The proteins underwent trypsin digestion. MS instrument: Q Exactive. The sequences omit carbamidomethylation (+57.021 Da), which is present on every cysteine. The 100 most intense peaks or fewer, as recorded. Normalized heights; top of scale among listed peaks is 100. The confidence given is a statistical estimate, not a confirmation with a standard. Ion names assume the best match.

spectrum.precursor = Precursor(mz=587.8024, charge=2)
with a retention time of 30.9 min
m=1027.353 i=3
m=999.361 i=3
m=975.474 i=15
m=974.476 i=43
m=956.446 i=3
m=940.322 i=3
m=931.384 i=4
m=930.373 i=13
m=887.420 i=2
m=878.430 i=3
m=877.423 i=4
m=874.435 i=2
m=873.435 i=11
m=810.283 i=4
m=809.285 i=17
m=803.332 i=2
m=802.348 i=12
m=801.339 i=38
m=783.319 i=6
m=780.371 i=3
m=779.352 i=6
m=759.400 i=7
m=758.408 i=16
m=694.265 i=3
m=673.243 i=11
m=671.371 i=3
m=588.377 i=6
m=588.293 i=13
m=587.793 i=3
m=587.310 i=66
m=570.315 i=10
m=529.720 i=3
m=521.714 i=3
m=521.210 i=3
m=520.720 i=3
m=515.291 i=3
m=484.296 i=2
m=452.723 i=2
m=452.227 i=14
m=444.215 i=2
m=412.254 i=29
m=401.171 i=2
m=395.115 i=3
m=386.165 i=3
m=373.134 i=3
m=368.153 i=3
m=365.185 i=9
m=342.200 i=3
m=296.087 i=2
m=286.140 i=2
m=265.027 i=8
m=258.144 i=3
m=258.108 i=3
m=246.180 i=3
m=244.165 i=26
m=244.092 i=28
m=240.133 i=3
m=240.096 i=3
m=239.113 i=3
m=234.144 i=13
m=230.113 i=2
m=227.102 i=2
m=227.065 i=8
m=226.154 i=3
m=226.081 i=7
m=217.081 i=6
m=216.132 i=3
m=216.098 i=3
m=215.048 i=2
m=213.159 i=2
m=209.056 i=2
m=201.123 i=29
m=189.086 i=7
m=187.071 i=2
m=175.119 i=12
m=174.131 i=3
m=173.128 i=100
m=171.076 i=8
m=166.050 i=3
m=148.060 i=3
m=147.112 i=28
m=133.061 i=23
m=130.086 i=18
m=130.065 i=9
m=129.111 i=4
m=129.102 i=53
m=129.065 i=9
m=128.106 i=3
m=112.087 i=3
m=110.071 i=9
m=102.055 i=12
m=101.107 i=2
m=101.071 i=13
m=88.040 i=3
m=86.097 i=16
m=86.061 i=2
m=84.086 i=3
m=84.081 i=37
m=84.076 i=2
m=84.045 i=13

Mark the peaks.
147.112 (y1 +K) | 244.165 (y2 +P) | 412.254 (y4 +PA) | 671.371 (y7 +TSA) | 758.408 (y8 +S) | 873.435 (y9 +D) | 974.476 (y10 +T) | 201.123 (b2 +TV) | 129.102 (y1-H2O) | 130.086 (y1-NH3) | 226.154 (y2-H2O) | 173.128 (a2) | 240.133 (APA internal) | 84.081 (immonium K-NH3) | 88.040 (immonium D) | 101.107 (immonium K) | 174.131 (a2 M+1) | 874.435 (y9 M+1) | 975.474 (y10 M+1)

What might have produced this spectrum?
TVTDSTSAPAPK (confidence 0.99)

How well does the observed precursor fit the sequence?
Against the calculated m/z of 587.8011, the error is +2.1 ppm.

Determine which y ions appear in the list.
y1, y2, y4, y7, y8, y9 and y10.

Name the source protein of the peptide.
Intersectin-1 (ITSN1, A0A1D5Q3A8, Macaca mulatta), residues 814 to 825 (other genes whose proteins hold it: 1).